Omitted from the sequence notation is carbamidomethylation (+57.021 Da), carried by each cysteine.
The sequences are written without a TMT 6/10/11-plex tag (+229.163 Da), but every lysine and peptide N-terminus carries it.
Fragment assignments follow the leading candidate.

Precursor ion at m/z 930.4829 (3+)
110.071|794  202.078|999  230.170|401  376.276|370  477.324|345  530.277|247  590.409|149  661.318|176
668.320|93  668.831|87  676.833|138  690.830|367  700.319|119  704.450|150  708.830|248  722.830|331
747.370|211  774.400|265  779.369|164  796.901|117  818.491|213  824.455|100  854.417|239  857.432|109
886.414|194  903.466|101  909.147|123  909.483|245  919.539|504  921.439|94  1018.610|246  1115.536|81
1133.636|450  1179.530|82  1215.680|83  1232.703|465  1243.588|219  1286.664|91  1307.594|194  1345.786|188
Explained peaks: 110.071 is immonium H, 230.170 is intact tag, 376.276 is y1, 477.324 is y2, 590.409 is y3, 704.450 is y4, 722.830 is b11²⁺, 779.369 is b12²⁺, 818.491 is y5, 886.414 is b14²⁺, 919.539 is y6, 921.439 is b6, 1018.610 is y7, 1133.636 is y8, 1179.530 is b9, 1215.680 is y9-NH3, 1232.703 is y9, 1307.594 is b10, 1345.786 is y10
Best match: SNDMLMGSNQHLVDVTNNLTK
P(correct): 99%
Formula: C111[13C]8H199N31[15N]2O39S2
Mass error: +0.5 ppm
Explained intensity: 55%
Bond coverage: 13 of 20
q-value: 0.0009
Protein: Copper-binding protein MbnP-like domain-containing protein (EU348_12590, A0A411DNM6)
Residues: 246-266
Cleavage: one end was not made by the enzyme
Stretches of unproven order: S1-M6, G7-N9

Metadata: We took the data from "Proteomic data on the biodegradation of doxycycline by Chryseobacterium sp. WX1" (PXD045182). Taxonomy: Chryseobacterium sp. P567. Sample conditions: strain: WX1; material: cells; time: 24 h; medium: doxycycline degradation medium. The peptides come from proteins digested with trypsin. The mass spectrometer used was Orbitrap Exploris 480, with HCD as the fragmentation method.